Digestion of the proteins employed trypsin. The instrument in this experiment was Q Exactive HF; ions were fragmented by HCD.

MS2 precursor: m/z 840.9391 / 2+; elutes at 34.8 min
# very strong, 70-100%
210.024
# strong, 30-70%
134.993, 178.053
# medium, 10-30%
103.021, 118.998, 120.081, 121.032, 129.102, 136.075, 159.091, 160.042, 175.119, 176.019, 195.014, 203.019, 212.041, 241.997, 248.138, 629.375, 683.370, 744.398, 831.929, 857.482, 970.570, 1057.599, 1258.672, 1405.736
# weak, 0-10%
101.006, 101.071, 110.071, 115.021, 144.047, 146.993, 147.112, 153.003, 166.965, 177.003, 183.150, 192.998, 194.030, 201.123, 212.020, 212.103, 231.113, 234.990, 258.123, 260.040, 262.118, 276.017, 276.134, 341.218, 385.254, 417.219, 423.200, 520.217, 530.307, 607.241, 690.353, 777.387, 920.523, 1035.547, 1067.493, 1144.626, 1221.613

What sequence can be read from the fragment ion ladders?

Charge 2+ and m/z 840.9391 put the neutral mass of the precursor at 1679.864 Da.

y ladder from the C-terminus, baseline water + proton = 19.018:
y1 175.119: +156.101 = R
y3 417.219: +242.100 = a gap that could be N + Q
y4 530.307: +113.088 = L/I
y5 629.375: +99.068 = V
y6 744.398: +115.023 = D
y7 857.482: +113.084 = L/I
y8 970.570: +113.088 = L/I
y9 1057.599: +87.029 = S
y10 1144.626: +87.027 = S
y11 1258.672: +114.046 = N
y12 1405.736: +147.064 = F
Delta mass, final y ion to intact peptide (MH+): 275.13 = a gap that could be F + Q, or K + M(+15.99)

b ions: N-terminus first, starting mass one proton (1.007):
b2 276.134: +275.127 = a gap that could be F + Q, or K + M(+15.99)
b3 423.200: +147.066 = F

So far the sequence reads [275.127 Da]FNSSLLDVL[242.100 Da]R, with masses in place of the unread parts. Read L as L or I.

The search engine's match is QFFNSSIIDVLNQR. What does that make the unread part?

275.127 = QF (calculated 275.127)
242.100 = NQ (calculated 242.102)
The whole peptide comes to 1679.863 Da, against 1679.864 measured.

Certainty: 99%
Interpreted peaks:
a1	101.071
immonium F	120.081
y1	175.119
a2	248.138
b2-18	258.123
b2	276.134
y3	417.219
b3	423.200
b4-17	520.217
y4	530.307
b5-17	607.241
y5	629.375
y6	744.398
precursor-18^2+	831.929
y7	857.482
y8	970.570
y9	1057.599
y10	1144.626
y11	1258.672
y12	1405.736